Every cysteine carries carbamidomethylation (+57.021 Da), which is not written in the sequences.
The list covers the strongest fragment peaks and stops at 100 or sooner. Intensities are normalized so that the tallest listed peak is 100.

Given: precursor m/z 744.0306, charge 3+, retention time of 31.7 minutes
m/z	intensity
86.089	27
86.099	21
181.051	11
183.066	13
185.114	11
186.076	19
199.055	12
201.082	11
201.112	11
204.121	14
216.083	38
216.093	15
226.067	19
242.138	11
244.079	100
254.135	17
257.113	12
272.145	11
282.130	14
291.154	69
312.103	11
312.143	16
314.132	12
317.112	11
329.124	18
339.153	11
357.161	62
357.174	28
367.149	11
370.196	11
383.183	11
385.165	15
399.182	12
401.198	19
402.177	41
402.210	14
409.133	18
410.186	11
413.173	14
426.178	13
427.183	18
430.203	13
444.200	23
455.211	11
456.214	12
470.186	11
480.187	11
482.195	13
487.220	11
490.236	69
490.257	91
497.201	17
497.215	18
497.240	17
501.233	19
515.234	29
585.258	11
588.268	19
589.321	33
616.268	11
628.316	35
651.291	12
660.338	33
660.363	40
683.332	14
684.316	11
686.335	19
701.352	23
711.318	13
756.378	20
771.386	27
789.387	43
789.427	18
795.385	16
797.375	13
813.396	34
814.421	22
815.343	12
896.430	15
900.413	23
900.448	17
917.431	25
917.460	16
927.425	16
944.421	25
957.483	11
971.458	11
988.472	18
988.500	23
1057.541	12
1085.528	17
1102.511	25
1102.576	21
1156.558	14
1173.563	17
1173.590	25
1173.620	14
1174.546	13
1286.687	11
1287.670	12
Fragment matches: no ion series assigned
Interpretation: none found
Neutral mass: 2229.070 Da

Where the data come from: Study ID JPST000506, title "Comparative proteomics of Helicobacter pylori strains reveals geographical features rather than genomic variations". Recorded for this sample: organism: Helicobacter pylori. Protein digestion was performed with trypsin.